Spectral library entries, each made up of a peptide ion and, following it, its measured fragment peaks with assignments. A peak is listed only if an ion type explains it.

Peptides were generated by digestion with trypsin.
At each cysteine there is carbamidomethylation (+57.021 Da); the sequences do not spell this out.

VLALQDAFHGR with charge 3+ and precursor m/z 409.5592
101.071	268	Q immonium
110.071	560	H immonium
120.080	999	F immonium
157.133	944	internal LA-CO
158.092	111	y1-NH3
175.118	961	y1
185.127	395	internal LA
185.164	863	a2
213.159	340	b2
232.139	228	y2
242.149	119	internal LQ
244.092	120	internal QD
369.196	170	y3
406.690	180	y7-H2O 2+
407.185	240	y7-NH3 2+
472.237	220	y8 2+
516.265	237	y4
587.302	419	y5
702.329	786	y6
813.358	226	y7-NH3
830.388	350	y7
943.473	100	y8
Estimated confidence: 99%

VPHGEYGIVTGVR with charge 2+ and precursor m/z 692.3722
102.055	40	E immonium
110.071	535	H immonium
136.075	50	Y immonium
169.133	122	a2
175.119	268	y1
195.087	175	internal HG
197.128	101	b2
235.118	170	internal PH
316.175	68	b3-H2O
334.188	74	b3
585.304	94	y11-H2O 2+
594.311	999	y11 2+
633.832	138	y12-H2O 2+
642.838	160	y12 2+
701.429	174	y7
864.494	254	y8
993.535	155	y9
1050.555	984	y10
1187.616	325	y11
Estimated confidence: 99%

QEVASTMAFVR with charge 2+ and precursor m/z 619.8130
101.071	220	a1
102.055	169	E immonium
120.080	999	F immonium
175.118	971	y1
230.113	168	a2
240.097	223	b2-H2O
241.081	157	b2-NH3
258.108	258	b2
339.165	190	b3-H2O
340.148	329	b3-NH3
357.175	138	b3
492.291	134	y4
610.807	429	precursor-H2O 2+
623.330	177	y5
724.377	232	y6
811.413	497	y7
882.446	730	y8
981.517	698	y9
Estimated confidence: 99%

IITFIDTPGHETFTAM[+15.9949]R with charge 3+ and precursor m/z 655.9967
102.055	64	E immonium
110.071	97	H immonium
120.080	423	F immonium
175.118	262	y1
187.143	92	internal IT-CO
197.128	83	internal IT-H2O
199.180	999	a2
201.122	104	internal ID-CO
215.138	81	internal IT
217.081	61	internal DT
221.127	420	internal TF-CO
227.174	357	b2
229.117	95	internal ID
233.164	114	internal FI-CO
249.122	352	internal TF
261.158	80	internal FI
310.210	80	b3-H2O
328.221	73	b3
362.205	68	internal ITF
376.183	56	internal FID
472.731	77	y8-CH4SO 2+
477.232	86	internal TFID
504.730	120	y8 2+
549.767	172	y10-CH4SO 2+
581.766	304	y10 2+
600.291	85	y11-CH4SO 2+
600.791	87	y11-CH4SO 2+ M+1
632.292	140	y11 2+
641.303	57	y5
678.354	123	y6-CH4SO
680.797	56	y12-H2O 2+
714.342	58	y13-CH4SO 2+
742.351	149	y6
746.348	114	y13 2+
807.397	133	y7-CH4SO
819.879	73	y14 2+
838.403	93	y15-CH4SO 2+
870.403	125	y15 2+
871.398	162	y7
1001.475	78	y9-CH4SO
1098.528	348	y10-CH4SO
1162.528	234	y10
1314.598	73	y12-CH4SO
Estimated confidence: 99%